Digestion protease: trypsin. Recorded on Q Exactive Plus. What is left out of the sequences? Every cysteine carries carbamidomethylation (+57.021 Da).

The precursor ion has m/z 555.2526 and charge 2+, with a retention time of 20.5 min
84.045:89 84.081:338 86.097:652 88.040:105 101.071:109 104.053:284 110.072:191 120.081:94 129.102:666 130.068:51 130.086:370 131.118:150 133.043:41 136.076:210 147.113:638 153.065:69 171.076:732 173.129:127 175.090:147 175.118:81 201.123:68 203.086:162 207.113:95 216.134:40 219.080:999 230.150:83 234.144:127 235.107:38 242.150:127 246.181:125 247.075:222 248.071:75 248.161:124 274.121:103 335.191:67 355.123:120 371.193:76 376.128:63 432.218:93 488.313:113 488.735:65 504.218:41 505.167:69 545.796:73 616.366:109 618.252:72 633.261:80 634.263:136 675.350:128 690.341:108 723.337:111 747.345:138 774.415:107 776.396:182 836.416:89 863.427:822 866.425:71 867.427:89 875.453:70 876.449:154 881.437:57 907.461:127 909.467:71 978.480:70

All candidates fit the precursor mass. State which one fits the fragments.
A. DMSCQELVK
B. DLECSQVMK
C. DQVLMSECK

A.

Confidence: 0.99
Matched peaks:
- 219.08: a2
- 863.43: y7
- 129.10: y1-H2O
- 86.10: imm. L/I
- 147.11: y1
- 130.09: y1-NH3
- 84.08: imm. K-NH3
- 104.05: imm. M
- 247.08: b2
- 776.40: y6
- 246.18: y2
- 488.31: y4
- 101.07: imm. Q
- 616.37: y5
- 88.04: a1
- 432.22: y7 2+
- 84.05: imm. E-H2O
- 371.19: QEL internal
- 248.07: SC internal
- 505.17: SCQE internal
- 488.74: y8-H2O 2+
- 376.13: SCQ internal
- 133.04: imm. C(cam)